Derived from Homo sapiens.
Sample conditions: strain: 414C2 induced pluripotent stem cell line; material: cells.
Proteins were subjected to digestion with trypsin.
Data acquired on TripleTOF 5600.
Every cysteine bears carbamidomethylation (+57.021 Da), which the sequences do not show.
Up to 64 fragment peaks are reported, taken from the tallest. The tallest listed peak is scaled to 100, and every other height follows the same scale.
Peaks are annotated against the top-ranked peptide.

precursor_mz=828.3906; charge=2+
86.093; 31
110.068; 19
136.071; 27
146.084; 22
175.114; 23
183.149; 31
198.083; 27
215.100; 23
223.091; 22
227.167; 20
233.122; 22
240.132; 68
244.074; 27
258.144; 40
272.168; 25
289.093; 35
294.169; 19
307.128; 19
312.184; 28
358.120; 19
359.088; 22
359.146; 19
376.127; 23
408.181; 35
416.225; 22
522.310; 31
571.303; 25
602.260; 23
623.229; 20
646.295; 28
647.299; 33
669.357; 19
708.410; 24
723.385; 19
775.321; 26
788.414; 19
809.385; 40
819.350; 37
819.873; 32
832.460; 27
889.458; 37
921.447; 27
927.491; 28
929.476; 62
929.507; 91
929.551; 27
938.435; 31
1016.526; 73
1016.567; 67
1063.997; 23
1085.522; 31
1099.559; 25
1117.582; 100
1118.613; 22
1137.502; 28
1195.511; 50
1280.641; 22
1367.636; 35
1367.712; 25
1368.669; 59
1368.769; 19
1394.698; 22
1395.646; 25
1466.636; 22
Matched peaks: 289.093 b2, 358.120 b3-H2O, 376.127 b3, 522.310 y4, 819.873 p-NH3(2+), 929.476 y7, 1016.526 y8, 1099.559 y9-H2O, 1117.582 y9, 1280.641 y10, 1367.636 y11
Best match: QCSYTSPYFYALR (prob. 0.99)
Explained intensity: 23%
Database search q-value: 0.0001
Protein: Zinc finger protein 462 (ZNF462, Q96JM2)
Taxon: Homo sapiens
Neutral mass: 1654.767 Da
Stretches of unproven order: Q1-C2, P7-F9, Y10-R13